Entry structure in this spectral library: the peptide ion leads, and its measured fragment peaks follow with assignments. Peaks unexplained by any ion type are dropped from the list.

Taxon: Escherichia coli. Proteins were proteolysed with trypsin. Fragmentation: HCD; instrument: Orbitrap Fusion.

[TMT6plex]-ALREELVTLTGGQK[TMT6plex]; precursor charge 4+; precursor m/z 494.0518
244.160 128 y2-NH3++
272.671 54 y3-NH3++
376.281 999 y1+
414.745 237 b5++
471.287 238 b6++
487.313 178 y2-NH3+
504.340 116 y2+
520.821 357 b7++
561.361 148 y3+
562.340 455 b8-H2O++
571.345 693 b8++
601.356 72 y4-NH3+
618.382 248 y4+
627.887 146 b9++
669.906 50 b10-NH3++
719.429 61 y5+
811.455 51 b5-NH3+
ID confidence: firm, 99%

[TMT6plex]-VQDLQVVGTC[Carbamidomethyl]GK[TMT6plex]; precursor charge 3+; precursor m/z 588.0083
133.043 66 imm(C(cam))
157.097 27 internal-VG
159.076 28 internal-GT
171.149 25 internal-VV-CO
199.143 25 internal-VV
262.085 24 internal-TC[Carbamidomethyl]
288.657 26 y3-NH3++
297.170 182 y3++
301.249 37 a1+
329.244 121 b1+
338.689 42 y4-H2O++
347.693 34 y4++
367.199 227 y5-H2O++
376.281 210 y1+
416.734 29 y6-H2O++
433.302 649 y2+
457.303 107 b2+
572.329 999 b3+
593.333 358 y3+
657.419 49 a4+
685.413 459 b4+
694.380 114 y4+
733.391 252 y5-H2O+
751.401 489 y5+
785.476 100 a5+
813.471 929 b5+
832.459 109 y6-H2O+
850.469 161 y6+
884.543 34 a6+
912.539 309 b6+
913.542 329 b6+ iso1
949.541 26 y7+
1011.605 43 b7+
1068.631 37 b8+
ID confidence: firm, 99%

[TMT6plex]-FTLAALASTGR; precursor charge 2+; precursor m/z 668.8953
120.081 262 imm(F)
158.092 279 y1-NH3+
175.119 266 y1+
215.113 211 y2-NH3+
349.249 565 a1+
377.244 636 b1+
478.291 393 b2+
604.341 271 y6+
659.890 658 parent-H2O++
662.413 679 b4+
675.378 301 y7+
733.450 999 b5+
746.413 353 y8+
846.532 518 b6+
859.499 434 y9+
917.572 280 b7+
960.544 807 y10+
ID confidence: firm, 99%